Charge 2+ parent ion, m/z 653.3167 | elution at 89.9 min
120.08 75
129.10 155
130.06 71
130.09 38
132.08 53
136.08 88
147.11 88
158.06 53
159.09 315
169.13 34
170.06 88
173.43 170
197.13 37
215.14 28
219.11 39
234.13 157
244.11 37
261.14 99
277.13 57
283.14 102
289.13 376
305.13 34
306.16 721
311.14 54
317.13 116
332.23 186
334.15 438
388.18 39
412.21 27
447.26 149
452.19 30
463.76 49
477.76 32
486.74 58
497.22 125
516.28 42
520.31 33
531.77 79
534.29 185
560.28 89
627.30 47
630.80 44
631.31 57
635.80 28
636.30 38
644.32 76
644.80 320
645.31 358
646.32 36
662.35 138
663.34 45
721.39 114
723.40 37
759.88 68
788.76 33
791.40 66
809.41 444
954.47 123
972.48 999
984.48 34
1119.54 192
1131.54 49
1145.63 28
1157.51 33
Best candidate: WFYFQSN(deam)GKK - 99%
Modifications: deamidation on N7 | Formula: C64H84N14O16 | Share of listed intensity explained: 69% | Residues the ladder does not order: G8-K9
Ion assignments: 120.08 = imm(F), 129.10 = y1-H2O, 130.09 = y1-NH3, 136.08 = imm(Y), 147.11 = y1, 159.09 = imm(W), 283.14 = int(FY-CO), 306.16 = a2, 311.14 = int(FY), 332.23 = y3, 334.15 = b2, 388.18 = int(SN(deam)GK), 447.26 = y4, 486.74 = y8²⁺, 497.22 = b3, 516.28 = y5-H2O, 534.29 = y5, 560.28 = y9²⁺, 644.80 = p-NH3²⁺, 645.31 = p-NH3²⁺ 13C, 662.35 = y6, 791.40 = y7-H2O, 809.41 = y7, 954.47 = y8-H2O, 972.48 = y8, 1119.54 = y9

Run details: Protease used: trypsin. Instrument for these spectra: Orbitrap Fusion.